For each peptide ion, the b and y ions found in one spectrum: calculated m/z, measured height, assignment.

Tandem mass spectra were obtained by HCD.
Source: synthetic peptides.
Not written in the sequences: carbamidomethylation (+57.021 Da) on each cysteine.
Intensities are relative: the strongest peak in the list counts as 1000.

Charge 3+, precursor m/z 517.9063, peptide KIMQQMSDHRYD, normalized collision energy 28
(655.766,1000) "y10^2+"
(712.308,667) "y11^2+"
(590.268,333) "y4"
(792.327,282) "y6"
(295.638,256) "y4^2+"
(629.344,179) "b5"
(705.295,128) "y5"
(396.667,103) "y6^2+"
(453.209,103) "y3"
(242.186,77) "b2"
(315.176,77) "b5^2+"
(462.187,77) "y7^2+"
(501.285,77) "b4"
(526.217,77) "y8^2+"
(923.368,77) "y7"
(353.151,51) "y5^2+"
(373.227,51) "b3"
(1051.426,51) "y8"
(297.108,26) "y2"
(628.305,26) "b10^2+"
(760.384,26) "b6"
(962.443,26) "b8"

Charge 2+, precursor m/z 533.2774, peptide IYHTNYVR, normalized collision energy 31
(395.204,1000) "y6^2+"
(652.341,730) "y5"
(789.400,590) "y6"
(476.735,330) "y7^2+"
(551.294,200) "y4"
(414.214,160) "b3"
(952.464,110) "y7"
(175.119,100) "y1"
(277.155,40) "b2"
(437.251,30) "y3"
(274.187,20) "y2"
(515.261,20) "b4"
(792.367,20) "b6"

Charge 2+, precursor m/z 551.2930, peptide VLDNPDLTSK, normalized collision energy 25
(889.426,1000) "y8"
(213.160,740) "b2"
(660.356,430) "y6"
(774.399,210) "y7"
(328.187,200) "b3"
(501.759,140) "y9^2+"
(1002.510,140) "y9"
(442.230,110) "b4"
(335.193,90) "y3"
(234.145,70) "y2"
(448.277,60) "y4"
(147.113,30) "y1"
(330.682,30) "y6^2+"
(563.304,30) "y5"
(387.703,20) "y7^2+"
(445.217,20) "y8^2+"

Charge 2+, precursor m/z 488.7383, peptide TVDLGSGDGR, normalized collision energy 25
(776.353,1000) "y8"
(548.242,490) "y6"
(201.123,410) "b2"
(316.150,320) "b3"
(661.326,180) "y7"
(491.221,90) "y5"
(232.140,60) "y2"
(404.189,50) "y4"
(429.234,40) "b4"
(438.215,10) "y9^2+"
(486.256,10) "b5"
(875.422,10) "y9"

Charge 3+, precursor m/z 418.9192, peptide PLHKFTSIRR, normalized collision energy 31
(522.807,1000) "y8^2+"
(454.277,570) "y7^2+"
(579.349,400) "y9^2+"
(175.119,230) "y1"
(390.230,210) "y6^2+"
(779.452,70) "y6"
(211.144,60) "b2"
(348.203,50) "b3"
(531.336,30) "y4"
(632.384,30) "y5"
(316.696,20) "y5^2+"
(907.547,20) "y7"
(444.304,10) "y3"

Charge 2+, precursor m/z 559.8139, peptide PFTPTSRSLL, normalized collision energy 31
(773.452,1000) "y7"
(874.499,630) "y8"
(245.128,390) "b2"
(1021.568,230) "y9"
(346.176,220) "b3"
(387.229,150) "y7^2+"
(676.399,90) "y6"
(437.753,40) "y8^2+"
(132.102,20) "y1"
(575.351,20) "y5"

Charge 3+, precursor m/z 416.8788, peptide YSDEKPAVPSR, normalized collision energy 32
(626.362,1000) "y6"
(359.204,480) "y3"
(175.119,110) "y1"
(529.309,100) "y5"
(313.685,90) "y6^2+"
(543.283,80) "y10^2+"
(180.106,70) "y3^2+"
(458.272,70) "y4"
(262.151,50) "y2"
(377.732,50) "y7^2+"
(251.103,40) "b2"
(754.457,30) "y7"
(442.253,20) "y8^2+"
(499.767,20) "y9^2+"
(791.357,20) "b7"
(366.130,10) "b3"

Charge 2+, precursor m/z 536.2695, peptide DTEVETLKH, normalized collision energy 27
(627.346,1000) "y5"
(156.077,950) "y1"
(726.414,850) "y6"
(346.124,720) "b3"
(855.457,550) "y7"
(217.082,520) "b2"
(428.232,510) "y7^2+"
(478.756,510) "y8^2+"
(498.303,340) "y4"
(445.193,240) "b4"
(284.172,200) "y2"
(397.256,110) "y3"
(363.711,100) "y6^2+"
(675.283,100) "b6"
(574.235,90) "b5"
(788.367,70) "b7"
(916.462,10) "b8"

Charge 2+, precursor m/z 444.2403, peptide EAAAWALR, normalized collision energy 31
(545.319,1000) "y4"
(359.240,770) "y3"
(687.394,520) "y6"
(616.357,500) "y5"
(175.119,310) "y1"
(288.203,170) "y2"
(201.087,150) "b2"
(272.124,70) "b3"
(273.163,70) "y4^2+"
(758.431,70) "y7"
(308.682,20) "y5^2+"

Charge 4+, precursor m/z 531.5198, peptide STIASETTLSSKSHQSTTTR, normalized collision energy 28
(607.969,1000) "y17^3+"
(584.290,656) "y16^3+"
(610.305,615) "y11^2+"
(645.664,510) "y18^3+"
(767.895,479) "y14^2+"
(875.932,427) "y16^2+"
(189.087,396) "b2"
(666.847,375) "y12^2+"
(717.371,375) "y13^2+"
(911.451,219) "y17^2+"
(566.789,188) "y10^2+"
(832.416,167) "y15^2+"
(565.294,135) "y5"
(549.272,125) "b16^3+"
(512.266,115) "y14^3+"
(693.353,94) "y6"
(555.280,83) "y15^3+"
(523.273,62) "y9^2+"
(917.444,62) "y8"
(302.171,52) "b3"
(373.208,52) "b4"
(444.900,52) "y12^3+"
(175.119,21) "y1"
(347.180,21) "y6^2+"
(415.709,21) "y7^2+"
(459.225,21) "y8^2+"
(823.405,21) "b16^2+"
(830.411,21) "y7"
(478.583,10) "y13^3+"

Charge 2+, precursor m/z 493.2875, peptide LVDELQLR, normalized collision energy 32
(773.415,1000) "y6"
(658.388,160) "y5"
(213.160,140) "b2"
(872.484,140) "y7"
(529.346,120) "y4"
(416.262,60) "y3"
(175.119,50) "y1"
(288.203,30) "y2"
(328.187,30) "b3"

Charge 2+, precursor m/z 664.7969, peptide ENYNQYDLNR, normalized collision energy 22
(680.336,1000) "y5"
(517.273,730) "y4"
(244.093,420) "b2"
(922.438,420) "y7"
(808.395,380) "y6"
(289.162,350) "y2"
(402.246,310) "y3"
(543.254,290) "y8^2+"
(1085.501,250) "y8"
(407.156,160) "b3"
(175.119,140) "y1"
(521.199,110) "b4"
(649.258,110) "b5"
(461.723,90) "y7^2+"
(600.276,70) "y9^2+"
(812.321,40) "b6"
(404.701,20) "y6^2+"
(927.348,20) "b7"
(1040.432,10) "b8"

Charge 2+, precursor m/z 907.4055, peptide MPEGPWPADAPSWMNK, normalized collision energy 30
(1116.514,1000) "y10"
(762.360,520) "y6"
(833.397,410) "y7"
(261.156,360) "y2"
(358.143,270) "b3"
(392.196,240) "y3"
(698.297,230) "b6"
(841.885,190) "y15^2+"
(415.165,150) "b4"
(981.413,140) "b9"
(1052.451,140) "b10"
(147.113,130) "y1"
(229.101,130) "b2"
(578.276,130) "y4"
(948.424,120) "y8"
(1399.646,110) "y12"
(1019.461,100) "y9"
(1456.668,90) "y13"
(558.761,80) "y10^2+"
(665.308,70) "y5"
(1302.594,70) "y11"
(1236.535,60) "b12"
(866.387,50) "b8"
(512.217,20) "b5"
(728.838,20) "y13^2+"
(795.349,20) "b7"
(1422.615,20) "b13"